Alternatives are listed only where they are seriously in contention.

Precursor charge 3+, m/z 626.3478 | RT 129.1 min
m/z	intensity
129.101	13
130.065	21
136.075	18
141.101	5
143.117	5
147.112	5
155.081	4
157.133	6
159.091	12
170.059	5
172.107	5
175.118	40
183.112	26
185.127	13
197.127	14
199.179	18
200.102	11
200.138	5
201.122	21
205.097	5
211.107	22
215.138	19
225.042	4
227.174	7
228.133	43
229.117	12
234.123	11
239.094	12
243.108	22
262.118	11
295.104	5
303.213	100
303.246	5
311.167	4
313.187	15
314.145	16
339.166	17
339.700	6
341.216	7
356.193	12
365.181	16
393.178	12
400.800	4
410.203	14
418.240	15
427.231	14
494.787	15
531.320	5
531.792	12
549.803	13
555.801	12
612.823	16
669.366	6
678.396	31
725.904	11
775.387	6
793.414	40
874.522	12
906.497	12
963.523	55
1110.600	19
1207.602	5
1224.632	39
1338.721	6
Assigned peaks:
* 175.118 = y1+
* 303.213 = y2+
* 418.240 = y3+
* 531.320 = y4+
* 678.396 = y5+
* 339.700 = y5++
* 793.414 = y6+
* 906.497 = y7+
* 963.523 = y8+
* 1110.600 = y9+
* 555.801 = y9++
* 1224.632 = y10+
* 612.823 = y10++
* 669.366 = y11++
* 725.904 = y12++
* 228.133 = b2+
* 356.193 = b3+
* 427.231 = b4+
* 1207.602 = y10-NH3+
* 211.107 = b2-NH3+
* 339.166 = b3-NH3+
* 410.203 = b4-NH3+
* 200.138 = a2+
* 157.133 = internal AL-CO
* 172.107 = internal QA-CO
* 185.127 = internal AL
* 199.179 = internal LI-CO
* 200.102 = internal QA
* 201.122 = internal LD-CO
* 205.097 = internal FG
* 227.174 = internal LI
* 229.117 = internal LD
* 234.123 = internal NF-CO
* 243.108 = internal NQ
* 262.118 = internal NF
* 313.187 = internal QAL
* 314.145 = internal NQA
* 341.216 = internal LIN
Likeliest peptide: LNQALINFGLDFLDKR - 0.99
Monoisotopic mass: 1876.0207 Da
Precursor mass error: +0.5 ppm
Matched intensity: 72%
Bonds covered: 14 of 15
Protein match: serine--tRNA ligase (LOC100806082, I1LBD0)
Protein positions: 176-191
Species: Glycine max
Observed mass: 1876.022 Da

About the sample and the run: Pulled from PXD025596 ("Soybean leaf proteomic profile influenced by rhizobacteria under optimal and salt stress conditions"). The origin of the sample is Glycine max. Sample details: material: leaf; setting: growth chamber, vermiculite; time: 28 days after planting. Proteolysis was carried out with trypsin. The instrument used was Q Exactive HF.